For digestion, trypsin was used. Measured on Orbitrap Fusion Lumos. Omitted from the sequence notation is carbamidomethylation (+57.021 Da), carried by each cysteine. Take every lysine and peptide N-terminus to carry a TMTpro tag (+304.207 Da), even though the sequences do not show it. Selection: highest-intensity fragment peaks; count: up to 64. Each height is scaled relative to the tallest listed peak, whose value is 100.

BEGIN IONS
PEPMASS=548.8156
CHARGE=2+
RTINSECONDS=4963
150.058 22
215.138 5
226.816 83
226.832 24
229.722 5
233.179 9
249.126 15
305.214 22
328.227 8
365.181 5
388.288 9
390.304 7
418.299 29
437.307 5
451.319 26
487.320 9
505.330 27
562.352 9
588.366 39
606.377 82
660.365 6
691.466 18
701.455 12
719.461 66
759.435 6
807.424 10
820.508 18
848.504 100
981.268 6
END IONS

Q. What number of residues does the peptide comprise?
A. Peptide length = 7 residues.

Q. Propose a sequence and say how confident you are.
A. LSTLEVM
Estimated confidence: almost certain, 99%

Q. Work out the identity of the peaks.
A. 150.058 y1, 215.138 internal TL, 249.126 y2, 305.214 cleaved tag, 390.304 a1, 418.299 b1, 487.320 b2-H2O, 505.330 b2, 588.366 b3-H2O, 606.377 b3, 691.466 a4, 701.455 b4-H2O, 719.461 b4, 820.508 a5, 848.504 b5

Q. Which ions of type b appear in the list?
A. b1, b2, b3, b4 and b5.